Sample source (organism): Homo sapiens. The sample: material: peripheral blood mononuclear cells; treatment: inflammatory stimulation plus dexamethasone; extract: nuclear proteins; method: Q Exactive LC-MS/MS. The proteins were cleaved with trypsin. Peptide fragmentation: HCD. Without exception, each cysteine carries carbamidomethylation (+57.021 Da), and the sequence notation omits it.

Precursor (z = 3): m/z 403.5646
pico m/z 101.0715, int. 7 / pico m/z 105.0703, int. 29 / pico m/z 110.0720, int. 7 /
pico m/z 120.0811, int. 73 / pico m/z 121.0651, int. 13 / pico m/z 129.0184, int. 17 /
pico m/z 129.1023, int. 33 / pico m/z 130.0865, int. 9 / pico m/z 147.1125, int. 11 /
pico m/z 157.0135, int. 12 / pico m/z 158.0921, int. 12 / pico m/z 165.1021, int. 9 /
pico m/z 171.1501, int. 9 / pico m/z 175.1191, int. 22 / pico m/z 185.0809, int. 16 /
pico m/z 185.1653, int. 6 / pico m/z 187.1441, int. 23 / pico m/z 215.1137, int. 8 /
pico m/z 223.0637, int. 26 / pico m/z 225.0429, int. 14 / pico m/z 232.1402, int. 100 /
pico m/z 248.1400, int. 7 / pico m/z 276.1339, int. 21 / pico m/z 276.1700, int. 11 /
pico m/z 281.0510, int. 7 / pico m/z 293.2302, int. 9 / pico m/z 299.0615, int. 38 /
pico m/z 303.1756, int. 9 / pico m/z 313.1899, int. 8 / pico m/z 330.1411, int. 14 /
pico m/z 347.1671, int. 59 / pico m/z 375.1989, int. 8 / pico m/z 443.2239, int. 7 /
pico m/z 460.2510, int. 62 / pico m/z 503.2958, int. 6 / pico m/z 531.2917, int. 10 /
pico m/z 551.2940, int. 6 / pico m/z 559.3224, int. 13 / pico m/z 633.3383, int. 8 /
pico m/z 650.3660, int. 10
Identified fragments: 101.0715 [imm(Q)] | 120.0811 [imm(F)] | 158.0921 [y1-NH3] | 175.1191 [y1] | 215.1137 [y2-NH3] | 232.1402 [y2] | 248.1400 [internal FQ-CO] | 276.1339 [internal FQ] | 276.1700 [b2] | 330.1411 [y3-NH3] | 347.1671 [y3] | 443.2239 [y4-NH3] | 460.2510 [y4] | 503.2958 [internal KFQV] | 551.2940 [b4] | 559.3224 [y5] | 633.3383 [b5-NH3] | 650.3660 [b5]
Candidates, best first:
1. FKFQVVIN[+0.9840]GR	firm, 98%
Chemical formula: C57H89N15O14 | Precursor mass error: +0.5 ppm | Explained intensity: 58% | Protein match: Double-stranded RNA-specific adenosine deaminase (ADAR, P55265) | Neutral mass: 1207.672 Da